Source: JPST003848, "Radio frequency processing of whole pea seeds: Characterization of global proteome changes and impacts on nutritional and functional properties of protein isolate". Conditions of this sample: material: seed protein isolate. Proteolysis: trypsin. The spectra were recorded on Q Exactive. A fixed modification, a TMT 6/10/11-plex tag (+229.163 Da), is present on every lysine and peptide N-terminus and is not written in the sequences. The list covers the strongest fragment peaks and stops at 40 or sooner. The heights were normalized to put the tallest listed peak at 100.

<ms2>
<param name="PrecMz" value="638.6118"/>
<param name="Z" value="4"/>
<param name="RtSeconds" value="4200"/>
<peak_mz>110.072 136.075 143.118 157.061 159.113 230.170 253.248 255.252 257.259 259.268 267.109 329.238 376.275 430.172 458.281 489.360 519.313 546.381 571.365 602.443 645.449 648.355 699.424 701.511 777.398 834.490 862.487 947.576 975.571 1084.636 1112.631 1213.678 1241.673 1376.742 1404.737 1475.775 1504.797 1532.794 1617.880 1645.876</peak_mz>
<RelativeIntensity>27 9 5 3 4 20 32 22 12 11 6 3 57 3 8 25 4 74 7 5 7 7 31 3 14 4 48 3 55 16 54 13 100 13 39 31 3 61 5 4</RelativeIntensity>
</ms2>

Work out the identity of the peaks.
376.28	y1 +K
489.36	y2 +L
546.38	y3 +G
645.45	y4 +V
329.24	b1 +V
458.28	b2 +E
571.37	b3 +L
699.42	b4 +Q
862.49	b5 +Y
975.57	b6 +L
1112.63	b7 +H
1241.67	b8 +E
1404.74	b9 +Y
1475.78	b10 +A
1532.79	b11 +G
1645.88	b12 +I
834.49	a5
947.58	a6
1084.64	a7
1213.68	a8
1376.74	a9
1504.80	a11
1617.88	a12
267.11	internal-HE
430.17	internal-HEY
110.07	immonium H
136.08	immonium Y
230.17	intact tag

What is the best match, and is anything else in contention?
VELQYLHEYAGISSSVGLK
Confidence: 0.99
Likely interfering peptide: FAAEEISSM[Oxidation]VLIK/3 at m/z 638.03, with b3 519.31, y3 602.44, b4 648.36, y4 701.51, b5 777.40